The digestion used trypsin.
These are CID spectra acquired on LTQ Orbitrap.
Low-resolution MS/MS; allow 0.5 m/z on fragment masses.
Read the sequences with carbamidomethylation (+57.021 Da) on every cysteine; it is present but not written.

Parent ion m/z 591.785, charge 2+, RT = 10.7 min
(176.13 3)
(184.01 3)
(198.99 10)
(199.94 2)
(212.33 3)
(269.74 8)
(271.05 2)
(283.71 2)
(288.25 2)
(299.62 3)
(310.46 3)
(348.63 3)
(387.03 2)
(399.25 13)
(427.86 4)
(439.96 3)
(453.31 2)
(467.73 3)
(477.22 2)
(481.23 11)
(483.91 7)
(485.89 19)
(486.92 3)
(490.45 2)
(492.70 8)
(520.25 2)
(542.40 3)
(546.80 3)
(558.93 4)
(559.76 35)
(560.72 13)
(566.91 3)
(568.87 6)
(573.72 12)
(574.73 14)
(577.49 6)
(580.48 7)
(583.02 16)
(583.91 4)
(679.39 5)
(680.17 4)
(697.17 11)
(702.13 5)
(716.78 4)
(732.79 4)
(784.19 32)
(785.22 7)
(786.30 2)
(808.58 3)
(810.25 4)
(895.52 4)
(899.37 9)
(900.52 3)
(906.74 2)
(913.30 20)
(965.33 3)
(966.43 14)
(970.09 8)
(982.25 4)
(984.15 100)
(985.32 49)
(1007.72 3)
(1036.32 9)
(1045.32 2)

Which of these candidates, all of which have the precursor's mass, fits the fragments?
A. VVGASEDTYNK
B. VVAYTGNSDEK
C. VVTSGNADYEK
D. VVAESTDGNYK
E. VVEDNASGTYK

Choice D (VVAESTDGNYK).

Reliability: secure, 99%
Identified fragments:
b_2	198.99
b_4	399.25
y_4	481.23
b_5	485.89
b_5 M+1	486.92
y_6	697.17
b_7	702.13
y_7	784.19
y_7 M+1	785.22
y_8	913.30
y_9-H2O	966.43
y_9	984.15
y_9 M+1	985.32
b_10	1036.32